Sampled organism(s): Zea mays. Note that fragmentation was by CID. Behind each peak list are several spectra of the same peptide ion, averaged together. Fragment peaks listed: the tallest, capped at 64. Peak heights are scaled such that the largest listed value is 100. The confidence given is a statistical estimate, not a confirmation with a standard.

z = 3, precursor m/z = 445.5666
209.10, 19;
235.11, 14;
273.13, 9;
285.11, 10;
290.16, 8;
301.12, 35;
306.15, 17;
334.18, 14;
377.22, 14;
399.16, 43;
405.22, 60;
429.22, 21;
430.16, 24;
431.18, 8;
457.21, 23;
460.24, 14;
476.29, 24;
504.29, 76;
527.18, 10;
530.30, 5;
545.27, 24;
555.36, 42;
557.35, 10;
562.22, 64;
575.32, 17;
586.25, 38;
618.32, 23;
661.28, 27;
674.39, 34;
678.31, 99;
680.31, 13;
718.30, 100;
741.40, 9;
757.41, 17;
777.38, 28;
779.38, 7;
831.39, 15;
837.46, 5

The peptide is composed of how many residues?
The peptide has 12 residues.

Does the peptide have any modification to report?
Negative.

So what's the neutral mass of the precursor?
Neutral mass: 1333.678 Da; formula: (m/z − 1.00728) × 3.

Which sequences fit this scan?
VPHAVIGVYHEN, confident, 99%

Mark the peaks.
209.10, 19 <HA internal>;
235.11, 14 <PH internal>;
273.13, 9 <YH-CO internal>;
285.11, 10 <none>;
290.16, 8 <none>;
301.12, 35 <YH internal>;
306.15, 17 <PHA internal>;
334.18, 14 <b3>;
377.22, 14 <a4>;
399.16, 43 <y3>;
405.22, 60 <b4>;
429.22, 21 <none>;
430.16, 24 <YHE internal>;
431.18, 8 <none>;
457.21, 23 <GVYH internal>;
460.24, 14 <none>;
476.29, 24 <a5>;
504.29, 76 <b5>;
527.18, 10 <none>;
530.30, 5 <none>;
545.27, 24 <none>;
555.36, 42 <none>;
557.35, 10 <none>;
562.22, 64 <y4>;
575.32, 17 <PHAVIG internal>;
586.25, 38 <none>;
618.32, 23 <none>;
661.28, 27 <y5>;
674.39, 34 <b7>;
678.31, 99 <none>;
680.31, 13 <none>;
718.30, 100 <y6>;
741.40, 9 <none>;
757.41, 17 <none>;
777.38, 28 <none>;
779.38, 7 <none>;
831.39, 15 <y7>;
837.46, 5 <none>

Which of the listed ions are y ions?
y3, y4, y5, y6 and y7.